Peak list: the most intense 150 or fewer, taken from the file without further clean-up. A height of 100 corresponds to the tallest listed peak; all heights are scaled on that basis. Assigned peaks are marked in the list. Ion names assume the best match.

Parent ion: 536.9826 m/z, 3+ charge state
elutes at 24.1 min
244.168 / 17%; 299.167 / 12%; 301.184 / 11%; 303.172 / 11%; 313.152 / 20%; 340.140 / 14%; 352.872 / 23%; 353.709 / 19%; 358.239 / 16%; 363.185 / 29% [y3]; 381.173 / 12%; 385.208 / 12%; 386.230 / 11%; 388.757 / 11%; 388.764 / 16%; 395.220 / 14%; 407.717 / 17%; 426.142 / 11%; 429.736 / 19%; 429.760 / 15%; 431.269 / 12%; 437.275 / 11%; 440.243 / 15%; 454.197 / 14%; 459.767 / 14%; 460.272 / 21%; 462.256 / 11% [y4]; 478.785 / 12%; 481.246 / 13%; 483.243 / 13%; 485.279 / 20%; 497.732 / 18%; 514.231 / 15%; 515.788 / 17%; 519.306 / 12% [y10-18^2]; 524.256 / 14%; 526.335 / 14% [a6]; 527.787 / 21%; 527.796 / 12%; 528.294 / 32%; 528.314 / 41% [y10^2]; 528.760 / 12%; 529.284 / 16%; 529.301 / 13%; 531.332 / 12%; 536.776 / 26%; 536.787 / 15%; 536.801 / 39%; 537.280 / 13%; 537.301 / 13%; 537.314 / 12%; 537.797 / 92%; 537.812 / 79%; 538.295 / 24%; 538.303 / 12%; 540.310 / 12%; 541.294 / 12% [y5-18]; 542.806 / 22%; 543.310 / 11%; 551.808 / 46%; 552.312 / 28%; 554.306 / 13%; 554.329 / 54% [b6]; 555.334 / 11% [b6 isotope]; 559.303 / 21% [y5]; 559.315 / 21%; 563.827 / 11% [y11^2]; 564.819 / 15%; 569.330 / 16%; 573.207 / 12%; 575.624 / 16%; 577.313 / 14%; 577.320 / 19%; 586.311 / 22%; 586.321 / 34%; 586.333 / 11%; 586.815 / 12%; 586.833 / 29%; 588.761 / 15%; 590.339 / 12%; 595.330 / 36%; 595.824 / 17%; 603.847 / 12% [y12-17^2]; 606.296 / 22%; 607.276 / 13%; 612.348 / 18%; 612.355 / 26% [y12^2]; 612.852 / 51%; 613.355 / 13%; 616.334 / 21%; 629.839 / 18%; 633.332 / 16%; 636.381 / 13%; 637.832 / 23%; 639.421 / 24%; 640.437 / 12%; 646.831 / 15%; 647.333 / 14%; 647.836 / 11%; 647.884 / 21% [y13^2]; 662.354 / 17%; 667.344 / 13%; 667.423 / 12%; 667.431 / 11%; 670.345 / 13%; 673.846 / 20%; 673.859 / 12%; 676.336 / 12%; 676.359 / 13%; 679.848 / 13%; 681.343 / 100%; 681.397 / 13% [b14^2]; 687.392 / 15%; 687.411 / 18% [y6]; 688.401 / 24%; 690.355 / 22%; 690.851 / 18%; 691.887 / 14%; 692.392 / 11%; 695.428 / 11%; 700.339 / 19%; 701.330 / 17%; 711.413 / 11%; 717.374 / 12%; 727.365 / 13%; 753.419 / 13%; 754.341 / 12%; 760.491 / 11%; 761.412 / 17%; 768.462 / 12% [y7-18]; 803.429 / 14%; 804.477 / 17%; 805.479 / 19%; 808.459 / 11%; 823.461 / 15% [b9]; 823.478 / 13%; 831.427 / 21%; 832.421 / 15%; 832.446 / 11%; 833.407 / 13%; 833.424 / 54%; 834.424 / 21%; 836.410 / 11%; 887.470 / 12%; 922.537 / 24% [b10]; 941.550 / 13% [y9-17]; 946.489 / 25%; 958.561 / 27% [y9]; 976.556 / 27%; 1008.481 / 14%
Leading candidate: KVSAPAPTAVKPVDTK
Est. probability: 99%
Also possible: nothing close
Modifications: none; Precursor error: +0.8 ppm; Explained intensity: 14%; Bonds covered: 11 of 15; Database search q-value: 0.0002; From protein: Gelsolin-like domain-containing protein (NEF87_004609, A0ABY6HXS0); Location: 151-166; Precursor neutral mass: 1607.926 Da; Order not fixed by the main ion series: K1-S3, T8-A9, T15-K16

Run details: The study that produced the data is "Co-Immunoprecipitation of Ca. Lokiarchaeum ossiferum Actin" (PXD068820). Biological source: Candidatus Lokiarchaeum ossiferum. Protease: trypsin. Instrument = timsTOF HT.